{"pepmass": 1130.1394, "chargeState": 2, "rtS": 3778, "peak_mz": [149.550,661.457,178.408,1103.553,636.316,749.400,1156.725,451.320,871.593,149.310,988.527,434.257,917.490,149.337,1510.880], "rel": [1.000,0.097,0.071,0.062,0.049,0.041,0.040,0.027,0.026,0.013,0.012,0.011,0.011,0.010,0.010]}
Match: (+304.21)-ESDLPAADPSTPIPLK(+304.21)
ID confidence: firm
Runners-up: n/a
Elemental formula: C89[13C]14H169N19[15N]4O32; Intensity explained: 26%; Bond coverage: 9 of 15; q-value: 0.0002; Species: Homo sapiens; Residues whose order the peaks leave open: S2-D3, P5-A6, P9-T11, P12-I13, P14-L15
Peaks accounted for: {"434.26": "b1", "451.32": "y1", "636.32": "b3", "661.46": "y3", "749.40": "b4", "871.59": "y5", "917.49": "b6", "988.53": "b7", "1103.55": "b8", "1156.73": "y8", "1510.88": "y12"}

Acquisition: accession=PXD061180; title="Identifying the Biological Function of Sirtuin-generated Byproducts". The sample was sourced from Homo sapiens. Sample conditions: strain: HCT116; material: cell lysate; extract: soluble fraction after 48-58 °C heat gradient; multiplexed treatments: water control, O-acetyl-ADP-ribose, ADP-ribose, nicotinamide, NAD, AMP (1 mM each). Cleaved with trypsin. The mass spectrometer used was Orbitrap Fusion Lumos, with HCD as the fragmentation method.